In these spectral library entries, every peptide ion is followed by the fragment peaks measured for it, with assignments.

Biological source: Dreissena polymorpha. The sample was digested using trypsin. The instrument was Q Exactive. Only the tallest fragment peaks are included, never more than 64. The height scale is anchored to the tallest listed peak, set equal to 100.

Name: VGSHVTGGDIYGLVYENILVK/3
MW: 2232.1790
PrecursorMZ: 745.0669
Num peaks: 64
171.112 9 int(GL)
175.118 9
185.165 22 int(LV-CO)
200.139 21 int(NI-CO)
201.123 11 int(VT)
213.159 12 int(LV)
221.091 10 int(YG)
228.134 24 int(NI)
235.144 11
244.092 9 int(EN)
246.181 20 y(2)
293.112 14 int(YE)
327.201 10
334.175 14 int(IYG)
341.218 11 int(NIL)
357.176 13 int(ENI)
359.265 26 y(3)
379.208 22
381.186 17 b(4)
405.688 9 b(9)++
407.155 33 int(YEN)
448.234 10
452.260 16 a(5)
470.260 8 int(ENIL)
472.348 9 y(4)
480.256 30 b(5)
492.246 15
494.233 10
520.239 22 int(YENI)
563.287 8 b(6)-H2O
572.276 16 b(12)++
581.306 12 b(6)
586.390 18 y(5)
602.288 10
619.308 16
633.324 13
645.298 19
701.842 15
711.302 8
715.446 29
732.392 13
751.376 14
769.403 13
792.361 8 b(9)-H2O
810.373 93 b(9)
824.387 9
878.497 100 y(7)
895.458 14 a(10)
900.430 11
905.443 10 b(10)-H2O
923.457 82 b(10)
977.566 46 y(8)
980.468 8
1030.449 8
1044.472 12
1086.524 12 b(11)
1125.526 8 b(12)-H2O
1143.541 87 b(12)
1147.672 19 y(10)
1202.553 16
1256.625 25 b(13)
1289.592 30
1291.578 9
1402.676 17
Posterior probability: 99%

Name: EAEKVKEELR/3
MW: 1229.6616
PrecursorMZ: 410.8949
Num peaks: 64
86.097 71 imm L/I
101.071 9
102.055 28 a(1)
105.066 11
110.072 30
112.087 2 imm R-NH3
115.087 7
120.081 24
127.086 3
129.067 10
129.102 100
130.086 10
141.102 3
143.082 3
147.113 12
155.081 19
158.092 3 y(1)-NH3
173.092 7 a(2)
175.119 26 y(1)
181.061 4
183.076 3 b(2)-H2O
197.128 6
200.139 3
201.087 3 b(2)
212.103 3
215.138 8
216.097 3
240.098 8
240.134 16
288.203 16 y(2)
303.212 6
311.135 3
329.184 3 y(5)-NH3++
376.726 2
398.886 3
402.240 2
404.893 12 p-H2O+++
417.249 17 y(3)
431.306 6
434.729 2
442.756 2 y(7)-NH3++
443.242 3
451.277 6 y(7)++
464.757 3
484.768 2
485.264 3
485.758 2
506.792 6 y(8)-H2O++
521.276 2
525.276 2
527.258 2
528.279 3 y(4)-H2O
529.309 2
530.343 5
539.283 8 b(5)-H2O
543.293 3
546.282 21 y(4)
551.314 2 y(9)++
658.397 6
674.392 11 y(5)
675.383 3
773.446 7 y(6)
774.441 10
858.473 7
Posterior probability: 99%

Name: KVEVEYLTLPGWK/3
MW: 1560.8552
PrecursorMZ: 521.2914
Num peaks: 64
120.081 9
129.102 19 y(1)-H2O
130.065 4
130.086 6 y(1)-NH3
133.086 10
136.076 53 imm Y
147.113 8 y(1)
155.081 8 int(PG)
159.091 32 imm W
167.055 7
175.118 4
177.111 5
183.112 2
183.149 9
187.107 5
187.144 13 int(LT-CO)
197.127 4 int(LT-H2O)
199.180 5
200.175 2 a(2)
201.122 4 int(VE-CO)
211.143 4 b(2)-NH3
212.138 2
213.122 5
215.138 4 int(LT)
227.174 6
229.118 6 int(VE)
244.110 3 int(GW)
244.136 10 y(4)++
247.142 7
249.158 3
295.164 2
298.153 2
299.062 19
301.059 17
313.164 4
315.179 2 y(2)-H2O
316.164 2 y(2)-NH3
333.191 16 y(2)
339.201 4 b(3)-H2O
341.160 17 int(PGW)
346.972 4
357.213 4 b(3)
358.160 7 int(EVE)
359.168 6
360.191 2
361.025 4
390.211 14 y(3)
391.220 2
392.180 2 int(VEY)
417.034 5
456.279 5 b(4)
469.253 5 y(4)-H2O
487.265 100 y(4)
557.324 2
585.324 17 b(5)
600.353 11 y(5)
631.303 2
701.395 24 y(6)
720.389 6 a(6)
730.377 3 b(6)-H2O
748.387 23 b(6)
814.487 6 y(7)
861.468 5 b(7)
944.510 7 b(8)-H2O
Posterior probability: 99%